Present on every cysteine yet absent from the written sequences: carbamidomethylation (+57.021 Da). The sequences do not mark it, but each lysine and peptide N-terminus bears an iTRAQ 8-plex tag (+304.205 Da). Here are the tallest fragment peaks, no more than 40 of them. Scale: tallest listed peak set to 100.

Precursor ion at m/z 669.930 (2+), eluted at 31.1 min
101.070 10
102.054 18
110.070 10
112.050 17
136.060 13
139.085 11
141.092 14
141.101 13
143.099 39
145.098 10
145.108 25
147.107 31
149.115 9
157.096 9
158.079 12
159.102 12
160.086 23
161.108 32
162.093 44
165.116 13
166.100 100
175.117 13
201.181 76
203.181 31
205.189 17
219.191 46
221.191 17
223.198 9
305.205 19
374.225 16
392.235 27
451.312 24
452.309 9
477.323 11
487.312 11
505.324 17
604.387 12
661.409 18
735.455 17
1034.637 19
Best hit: SLVGVQK, probable
Modified residues: only the fixed ones; Molecular formula: C46[13C]14H107N15[15N]2O16; Monoisotopic mass: 1337.8492 Da; Matched intensity: 17%; Protein's organism: Drosophila melanogaster; Residues the ladder does not order: V5-Q6
Interpreted peaks: y1 +K (451.31), y4 +GVQ (735.46), b1 +S (392.24), b2 +L (505.32), b3 +V (604.39), b4 +G (661.41), b2-H2O (487.31), a2 (477.32), imm. Q (101.07)

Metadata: Organism(s): Drosophila melanogaster. Sample details: material: male reproductive system (testis, accessory gland, ejaculatory duct, ejaculatory bulb); extract: TiO2 phosphopeptide enrichment; mixed conditions: Wolbachia wMel-infected and uninfected males, 3 replicates each. The digestion used trypsin. Spectra from Q Exactive HF, fragmentation method HCD.